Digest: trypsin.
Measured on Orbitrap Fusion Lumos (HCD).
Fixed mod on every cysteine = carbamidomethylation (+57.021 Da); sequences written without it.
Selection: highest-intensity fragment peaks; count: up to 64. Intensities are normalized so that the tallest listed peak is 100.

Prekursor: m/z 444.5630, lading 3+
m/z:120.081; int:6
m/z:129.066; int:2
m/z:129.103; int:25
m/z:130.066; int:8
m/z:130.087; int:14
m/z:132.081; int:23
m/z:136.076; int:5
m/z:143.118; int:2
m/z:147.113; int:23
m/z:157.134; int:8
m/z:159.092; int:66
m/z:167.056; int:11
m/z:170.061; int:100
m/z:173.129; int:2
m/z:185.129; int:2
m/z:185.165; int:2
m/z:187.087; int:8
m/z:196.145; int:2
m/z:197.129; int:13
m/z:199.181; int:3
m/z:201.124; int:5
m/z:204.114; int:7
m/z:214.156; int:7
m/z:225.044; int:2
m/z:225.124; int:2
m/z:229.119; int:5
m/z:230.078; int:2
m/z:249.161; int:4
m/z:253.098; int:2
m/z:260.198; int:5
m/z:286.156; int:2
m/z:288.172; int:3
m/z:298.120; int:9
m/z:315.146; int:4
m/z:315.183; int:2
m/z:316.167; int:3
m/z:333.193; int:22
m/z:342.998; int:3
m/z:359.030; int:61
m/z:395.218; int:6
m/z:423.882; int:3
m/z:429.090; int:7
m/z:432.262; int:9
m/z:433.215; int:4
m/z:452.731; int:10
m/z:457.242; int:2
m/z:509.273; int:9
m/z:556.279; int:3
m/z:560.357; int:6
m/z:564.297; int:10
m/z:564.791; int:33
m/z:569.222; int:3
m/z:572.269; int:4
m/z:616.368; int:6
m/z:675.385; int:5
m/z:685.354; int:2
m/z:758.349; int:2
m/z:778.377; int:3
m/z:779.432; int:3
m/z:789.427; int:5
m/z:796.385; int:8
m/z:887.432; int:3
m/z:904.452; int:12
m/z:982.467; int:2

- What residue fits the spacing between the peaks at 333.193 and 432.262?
  Difference 99.069, in line with valine (V) (residue mass 99.068).

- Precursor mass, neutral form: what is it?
  The neutral mass is 1330.667 Da, from (m/z − 1.00728) × 3.

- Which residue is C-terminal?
  The residue is lysine (K).

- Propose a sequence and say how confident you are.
  WQIDNDKVWK - 0.99

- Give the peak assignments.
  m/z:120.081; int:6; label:?
m/z:129.066; int:2; label:?
m/z:129.103; int:25; label:y1-H2O
m/z:130.066; int:8; label:?
m/z:130.087; int:14; label:y1-NH3
m/z:132.081; int:23; label:?
m/z:136.076; int:5; label:?
m/z:143.118; int:2; label:?
m/z:147.113; int:23; label:y1
m/z:157.134; int:8; label:?
m/z:159.092; int:66; label:Imm-W
m/z:167.056; int:11; label:?
m/z:170.061; int:100; label:?
m/z:173.129; int:2; label:?
m/z:185.129; int:2; label:?
m/z:185.165; int:2; label:?
m/z:187.087; int:8; label:?
m/z:196.145; int:2; label:?
m/z:197.129; int:13; label:?
m/z:199.181; int:3; label:?
m/z:201.124; int:5; label:?
m/z:204.114; int:7; label:?
m/z:214.156; int:7; label:?
m/z:225.044; int:2; label:?
m/z:225.124; int:2; label:?
m/z:229.119; int:5; label:?
m/z:230.078; int:2; label:?
m/z:249.161; int:4; label:?
m/z:253.098; int:2; label:?
m/z:260.198; int:5; label:?
m/z:286.156; int:2; label:?
m/z:288.172; int:3; label:?
m/z:298.120; int:9; label:b2-NH3
m/z:315.146; int:4; label:b2
m/z:315.183; int:2; label:y2-H2O
m/z:316.167; int:3; label:y2-NH3
m/z:333.193; int:22; label:y2
m/z:342.998; int:3; label:?
m/z:359.030; int:61; label:?
m/z:395.218; int:6; label:y6 2+
m/z:423.882; int:3; label:?
m/z:429.090; int:7; label:?
m/z:432.262; int:9; label:y3
m/z:433.215; int:4; label:?
m/z:452.731; int:10; label:y7 2+
m/z:457.242; int:2; label:internal NDKV
m/z:509.273; int:9; label:y8 2+
m/z:556.279; int:3; label:?
m/z:560.357; int:6; label:y4
m/z:564.297; int:10; label:y9-H2O 2+
m/z:564.791; int:33; label:y9-NH3 2+
m/z:569.222; int:3; label:?
m/z:572.269; int:4; label:?
m/z:616.368; int:6; label:?
m/z:675.385; int:5; label:y5
m/z:685.354; int:2; label:?
m/z:758.349; int:2; label:?
m/z:778.377; int:3; label:?
m/z:779.432; int:3; label:?
m/z:789.427; int:5; label:y6
m/z:796.385; int:8; label:?
m/z:887.432; int:3; label:y7-NH3
m/z:904.452; int:12; label:y7
m/z:982.467; int:2; label:b8-NH3

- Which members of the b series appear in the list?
  b2.

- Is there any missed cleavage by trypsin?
  1; cleavage was missed after K7.

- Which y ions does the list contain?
  y1, y2, y3, y4, y5, y6, y7 and y8.

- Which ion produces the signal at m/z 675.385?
  It is y5 at m/z 675.385: the last 5 residues (DKVWK), charge 1+.